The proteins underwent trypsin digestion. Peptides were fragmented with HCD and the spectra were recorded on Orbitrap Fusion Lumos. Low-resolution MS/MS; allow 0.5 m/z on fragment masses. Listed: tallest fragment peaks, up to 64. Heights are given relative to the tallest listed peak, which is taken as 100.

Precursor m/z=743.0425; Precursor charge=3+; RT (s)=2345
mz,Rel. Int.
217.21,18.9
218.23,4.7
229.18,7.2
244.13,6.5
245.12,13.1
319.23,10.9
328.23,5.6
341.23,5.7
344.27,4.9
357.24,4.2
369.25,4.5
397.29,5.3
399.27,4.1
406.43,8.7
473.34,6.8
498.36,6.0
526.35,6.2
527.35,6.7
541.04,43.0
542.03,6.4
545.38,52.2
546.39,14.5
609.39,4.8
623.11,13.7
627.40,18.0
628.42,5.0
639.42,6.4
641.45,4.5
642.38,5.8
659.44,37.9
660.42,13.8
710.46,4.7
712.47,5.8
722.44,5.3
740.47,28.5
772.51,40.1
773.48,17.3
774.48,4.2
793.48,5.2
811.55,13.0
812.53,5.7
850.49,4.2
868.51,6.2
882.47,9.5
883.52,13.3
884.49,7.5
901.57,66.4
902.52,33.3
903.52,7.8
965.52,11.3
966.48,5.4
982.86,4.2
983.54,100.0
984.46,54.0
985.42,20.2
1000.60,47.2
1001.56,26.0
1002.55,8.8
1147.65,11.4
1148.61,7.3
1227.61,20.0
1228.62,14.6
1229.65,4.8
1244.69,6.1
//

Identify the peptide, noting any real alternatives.
TPGIEEIAGDPFVEINPETAK
How sure: almost certain

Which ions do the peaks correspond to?
319.23 -> y3; 545.38 -> y5; 659.44 -> y6; 772.51 -> y7; 901.57 -> y8; 1000.60 -> y9; 1147.65 -> y10; 1244.69 -> y11; 623.11 -> y11^2; 369.25 -> b4; 498.36 -> b5; 627.40 -> b6; 740.47 -> b7; 811.55 -> b8; 406.43 -> b8^2; 868.51 -> b9; 983.54 -> b10; 541.04 -> b11^2; 1227.61 -> b12; 527.35 -> y5-H2O; 641.45 -> y6-H2O; 642.38 -> y6-NH3; 883.52 -> y8-H2O; 609.39 -> b6-H2O; 722.44 -> b7-H2O; 793.48 -> b8-H2O; 850.49 -> b9-H2O; 965.52 -> b10-H2O; 712.47 -> a7; 546.39 -> y5 M+1; 628.42 -> b6 M+1; 660.42 -> y6 M+1; 773.48 -> y7 M+1; 812.53 -> b8 M+1; 902.52 -> y8 M+1; 966.48 -> b10-H2O M+1; 984.46 -> b10 M+1; 1001.56 -> y9 M+1; 1148.61 -> y10 M+1; 1228.62 -> b12 M+1